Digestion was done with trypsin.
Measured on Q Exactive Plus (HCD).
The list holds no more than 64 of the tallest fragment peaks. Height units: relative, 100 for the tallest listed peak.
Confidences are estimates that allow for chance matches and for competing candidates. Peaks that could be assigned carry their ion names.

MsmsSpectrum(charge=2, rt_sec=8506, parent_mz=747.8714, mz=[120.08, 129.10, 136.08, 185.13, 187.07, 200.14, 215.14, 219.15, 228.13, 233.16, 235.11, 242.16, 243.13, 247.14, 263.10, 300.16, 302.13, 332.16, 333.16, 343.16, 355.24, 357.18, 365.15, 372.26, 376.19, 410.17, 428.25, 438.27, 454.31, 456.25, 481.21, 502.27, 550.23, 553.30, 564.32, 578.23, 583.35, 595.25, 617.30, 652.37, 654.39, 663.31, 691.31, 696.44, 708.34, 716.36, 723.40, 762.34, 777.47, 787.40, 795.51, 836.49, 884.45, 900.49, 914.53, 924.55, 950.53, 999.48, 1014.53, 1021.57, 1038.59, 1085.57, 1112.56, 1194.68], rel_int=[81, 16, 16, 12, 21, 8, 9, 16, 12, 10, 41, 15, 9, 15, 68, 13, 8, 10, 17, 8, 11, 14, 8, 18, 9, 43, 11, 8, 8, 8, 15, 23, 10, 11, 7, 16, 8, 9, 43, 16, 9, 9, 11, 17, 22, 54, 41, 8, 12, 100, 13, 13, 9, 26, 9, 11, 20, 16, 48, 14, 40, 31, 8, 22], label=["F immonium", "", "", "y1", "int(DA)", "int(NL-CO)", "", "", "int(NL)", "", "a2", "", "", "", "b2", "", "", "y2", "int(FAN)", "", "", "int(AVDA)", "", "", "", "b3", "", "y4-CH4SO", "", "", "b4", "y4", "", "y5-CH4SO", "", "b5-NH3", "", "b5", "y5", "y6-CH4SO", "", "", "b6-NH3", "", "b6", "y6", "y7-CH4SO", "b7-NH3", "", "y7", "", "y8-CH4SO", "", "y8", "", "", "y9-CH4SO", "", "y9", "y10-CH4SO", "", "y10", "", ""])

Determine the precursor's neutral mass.
Subtract 1.00728 from the m/z and multiply the result by 2: 1493.728 Da.

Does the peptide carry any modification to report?
Yes, it is modified: oxidation on M12 and a heavy SILAC label on R13.

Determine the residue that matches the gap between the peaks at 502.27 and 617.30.
The interval measures 115.03 and matches aspartate (D), residue mass 115.03.

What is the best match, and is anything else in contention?
DFFANLAVDAVM(+15.99)R(+10.01) 99%

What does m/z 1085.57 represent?
m/z 1085.57 corresponds to y10, i.e. the last 10 residues (ANLAVDAVMR), charge 1+.

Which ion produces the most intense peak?
m/z: 787.40 | Ion: y7 | Description: the last 7 residues (AVDAVMR), charge 1+

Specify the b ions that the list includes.
b2, b3, b4, b5 and b6.